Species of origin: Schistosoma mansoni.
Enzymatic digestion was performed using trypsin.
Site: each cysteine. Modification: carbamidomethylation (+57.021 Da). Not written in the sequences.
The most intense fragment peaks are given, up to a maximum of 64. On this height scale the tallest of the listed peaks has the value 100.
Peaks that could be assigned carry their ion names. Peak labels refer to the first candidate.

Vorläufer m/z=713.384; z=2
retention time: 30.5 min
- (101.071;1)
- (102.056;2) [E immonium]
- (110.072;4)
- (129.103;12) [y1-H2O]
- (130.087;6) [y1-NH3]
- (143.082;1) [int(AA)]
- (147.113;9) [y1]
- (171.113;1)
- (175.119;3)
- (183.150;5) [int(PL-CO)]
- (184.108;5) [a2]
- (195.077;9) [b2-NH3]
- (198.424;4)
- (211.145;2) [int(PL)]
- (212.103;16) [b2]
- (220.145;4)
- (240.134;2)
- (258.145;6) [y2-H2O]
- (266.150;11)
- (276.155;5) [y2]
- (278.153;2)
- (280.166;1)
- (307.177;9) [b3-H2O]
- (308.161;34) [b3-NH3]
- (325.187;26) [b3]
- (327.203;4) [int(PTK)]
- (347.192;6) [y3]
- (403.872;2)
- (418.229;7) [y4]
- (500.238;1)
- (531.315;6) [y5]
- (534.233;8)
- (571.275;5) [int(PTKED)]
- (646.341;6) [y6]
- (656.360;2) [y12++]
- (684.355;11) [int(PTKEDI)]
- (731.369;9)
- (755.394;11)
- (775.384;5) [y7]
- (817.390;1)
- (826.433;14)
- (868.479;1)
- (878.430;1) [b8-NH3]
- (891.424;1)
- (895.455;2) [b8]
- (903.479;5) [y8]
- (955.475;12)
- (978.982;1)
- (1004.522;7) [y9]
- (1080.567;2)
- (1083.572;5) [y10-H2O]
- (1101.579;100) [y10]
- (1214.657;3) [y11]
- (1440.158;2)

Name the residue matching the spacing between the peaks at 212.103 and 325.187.
Gap of 113.084 observed, consistent with residue mass 113.084 for leucine or isoleucine (L/I).

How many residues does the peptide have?
The peptide has 13 residues.

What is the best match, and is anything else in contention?
- NPLPTKEDIAAEK [99%]